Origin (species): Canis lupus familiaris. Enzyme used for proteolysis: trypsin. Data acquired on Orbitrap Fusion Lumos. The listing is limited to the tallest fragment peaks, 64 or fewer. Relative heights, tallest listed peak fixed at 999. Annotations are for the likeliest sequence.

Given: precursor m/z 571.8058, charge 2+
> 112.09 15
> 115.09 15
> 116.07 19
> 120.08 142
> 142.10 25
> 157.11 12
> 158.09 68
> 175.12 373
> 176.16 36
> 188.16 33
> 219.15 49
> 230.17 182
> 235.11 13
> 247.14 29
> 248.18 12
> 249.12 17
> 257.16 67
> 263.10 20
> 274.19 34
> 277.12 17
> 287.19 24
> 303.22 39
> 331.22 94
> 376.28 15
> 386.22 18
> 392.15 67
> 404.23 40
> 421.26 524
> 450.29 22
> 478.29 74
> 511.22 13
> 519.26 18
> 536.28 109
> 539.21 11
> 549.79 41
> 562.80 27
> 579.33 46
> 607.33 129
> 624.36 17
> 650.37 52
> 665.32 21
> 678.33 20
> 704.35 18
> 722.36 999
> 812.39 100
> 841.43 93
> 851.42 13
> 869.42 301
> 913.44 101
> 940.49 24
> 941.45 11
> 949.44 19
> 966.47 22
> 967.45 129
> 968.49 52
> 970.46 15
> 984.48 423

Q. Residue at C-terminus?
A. R = arginine.

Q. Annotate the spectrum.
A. y1 +R at 175.12 | y2 +V at 274.19 | y3 +F at 421.26 | y4 +D at 536.28 | y5 +E at 665.32 | y6 +F at 812.39 | b1 +(+229.16)-T at 331.22 | b2 +F at 478.29 | b3 +E at 607.33 | b4 +D at 722.36 | b5 +F at 869.42 | b6 +V at 968.49 | y1-H2O at 157.11 | y1-NH3 at 158.09 | y2-NH3 at 257.16 | y3-NH3 at 404.23 | y4-NH3 at 519.26 | b4-H2O at 704.35 | b5-H2O at 851.42 | a1 at 303.22 | a2 at 450.29 | a3 at 579.33 | a5 at 841.43 | p-H2O++ at 562.80 | int(FV-CO) at 219.15 | int(DF-CO) at 235.11 | int(FV) at 247.14 | int(FE-CO) at 249.12 | int(DF) at 263.10 | int(FE) at 277.12 | int(FED) at 392.15 | int(FEDF) at 539.21 | immonium R-NH3 at 112.09 | immonium F at 120.08 | tag ion at 230.17

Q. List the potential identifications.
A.
1. (+229.16)-TFEDFVR | 99%

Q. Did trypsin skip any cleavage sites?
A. No.

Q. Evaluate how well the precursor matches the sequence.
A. We calculate m/z 571.8058, so the error is 0.0 ppm.

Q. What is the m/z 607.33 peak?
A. m/z: 607.33 | Ion: b3 | Description: the first 3 residues (TFE), charge 1+